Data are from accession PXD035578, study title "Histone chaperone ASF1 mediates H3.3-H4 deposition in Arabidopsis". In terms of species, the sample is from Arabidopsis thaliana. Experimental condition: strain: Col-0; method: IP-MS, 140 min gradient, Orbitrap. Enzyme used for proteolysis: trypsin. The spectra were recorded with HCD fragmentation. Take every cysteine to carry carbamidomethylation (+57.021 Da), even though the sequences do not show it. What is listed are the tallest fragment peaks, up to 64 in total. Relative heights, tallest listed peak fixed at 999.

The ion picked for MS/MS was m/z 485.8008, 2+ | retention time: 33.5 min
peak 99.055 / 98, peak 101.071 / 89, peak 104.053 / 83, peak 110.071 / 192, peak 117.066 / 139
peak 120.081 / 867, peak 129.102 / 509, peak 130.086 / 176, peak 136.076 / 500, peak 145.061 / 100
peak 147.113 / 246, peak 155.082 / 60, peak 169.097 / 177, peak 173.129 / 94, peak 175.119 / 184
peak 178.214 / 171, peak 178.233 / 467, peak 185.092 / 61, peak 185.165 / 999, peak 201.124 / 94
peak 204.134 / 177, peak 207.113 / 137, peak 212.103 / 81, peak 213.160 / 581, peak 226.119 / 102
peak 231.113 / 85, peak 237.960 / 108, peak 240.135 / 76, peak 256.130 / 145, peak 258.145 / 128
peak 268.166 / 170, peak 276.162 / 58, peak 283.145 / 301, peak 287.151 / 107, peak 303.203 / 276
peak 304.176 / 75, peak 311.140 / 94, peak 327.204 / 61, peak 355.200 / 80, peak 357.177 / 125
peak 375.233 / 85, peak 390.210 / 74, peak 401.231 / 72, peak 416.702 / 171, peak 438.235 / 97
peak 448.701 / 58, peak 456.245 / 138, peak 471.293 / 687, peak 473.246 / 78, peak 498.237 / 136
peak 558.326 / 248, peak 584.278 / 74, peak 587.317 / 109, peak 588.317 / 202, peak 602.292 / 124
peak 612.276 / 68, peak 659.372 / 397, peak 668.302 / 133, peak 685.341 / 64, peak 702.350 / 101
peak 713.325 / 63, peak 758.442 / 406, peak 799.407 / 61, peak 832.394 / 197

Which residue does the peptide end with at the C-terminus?
Lysine, i.e. K.

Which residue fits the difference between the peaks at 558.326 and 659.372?
A difference of 101.046 is observed; it matches threonine (T), residue mass 101.048.

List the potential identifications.
VLVTSPAVGK, firm, 99%

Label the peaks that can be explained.
129.102	y1-H2O
130.086	y1-NH3
147.113	y1
185.165	a2
204.134	y2
213.160	b2
256.130	int SPA
268.166	int PAV
303.203	y3
355.200	int SPAV
357.177	int TSPA
471.293	y5
558.326	y6
659.372	y7
758.442	y8

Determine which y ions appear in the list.
y1, y2, y3, y5, y6, y7 and y8.

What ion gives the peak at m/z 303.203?
That peak, m/z 303.203, is y3: the last 3 residues (VGK), charge 1+.

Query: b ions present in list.
b2.

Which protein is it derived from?
tRNA (guanine(37)-N1)-methyltransferase (AT9943_LOCUS13765, A0A7G2ERT9), residues 683 to 692; number of other genes with the same peptide: 2.